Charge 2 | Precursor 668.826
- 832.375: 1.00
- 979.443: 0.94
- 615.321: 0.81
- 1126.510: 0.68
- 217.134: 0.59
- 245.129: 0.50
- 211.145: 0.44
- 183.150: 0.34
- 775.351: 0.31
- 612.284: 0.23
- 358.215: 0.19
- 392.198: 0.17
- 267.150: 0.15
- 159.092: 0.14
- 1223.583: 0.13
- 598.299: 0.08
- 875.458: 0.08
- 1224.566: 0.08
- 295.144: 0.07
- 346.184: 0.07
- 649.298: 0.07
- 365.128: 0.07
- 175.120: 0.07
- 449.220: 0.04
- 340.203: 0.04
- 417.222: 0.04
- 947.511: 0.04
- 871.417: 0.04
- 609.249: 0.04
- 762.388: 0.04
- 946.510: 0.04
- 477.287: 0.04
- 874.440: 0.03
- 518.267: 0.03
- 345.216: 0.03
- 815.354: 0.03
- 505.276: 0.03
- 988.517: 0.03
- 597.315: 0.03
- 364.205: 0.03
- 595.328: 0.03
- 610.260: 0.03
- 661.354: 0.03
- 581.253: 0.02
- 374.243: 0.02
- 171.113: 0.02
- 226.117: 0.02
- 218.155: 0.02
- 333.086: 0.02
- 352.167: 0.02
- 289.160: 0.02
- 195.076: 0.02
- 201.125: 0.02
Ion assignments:
175.120: y1
183.150: a2
211.145: b2
217.134: int. PF-CO
245.129: int. PF
267.150: int. FF-CO
289.160: y2
295.144: int. FF
340.203: b3-H2O
346.184: y3
352.167: int. FFG
358.215: b3
365.128: int. FGC(+57.02)
392.198: int. PFF
417.222: y4
449.220: int. PFFG
477.287: a4
505.276: b4
518.267: y5
597.315: y6-H2O
598.299: y6-NH3
609.249: int. PFFGC(+57.02)
612.284: y11²⁺
615.321: y6
775.351: y7
815.354: y8-NH3
832.375: y8
979.443: y9
1126.510: y10
Peptide: LPFFGC(+57.02)PTAGNR (70%); IPFFGC(+57.02)PTAGNR (30%)
Mass alone cannot separate the I and L versions.
Neutral mass: 1335.637 Da

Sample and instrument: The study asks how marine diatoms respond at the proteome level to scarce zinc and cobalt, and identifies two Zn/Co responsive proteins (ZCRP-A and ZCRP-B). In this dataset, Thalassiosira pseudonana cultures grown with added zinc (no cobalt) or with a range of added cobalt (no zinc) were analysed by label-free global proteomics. Conditions of this sample: organism: Thalassiosira pseudonana; strain: CCMP1335; material: whole cells; treatment: cobalt added (no zinc); time: log phase; medium: EDTA-buffered trace metal seawater medium. Proteolysis: trypsin. Instrument: Q Exactive.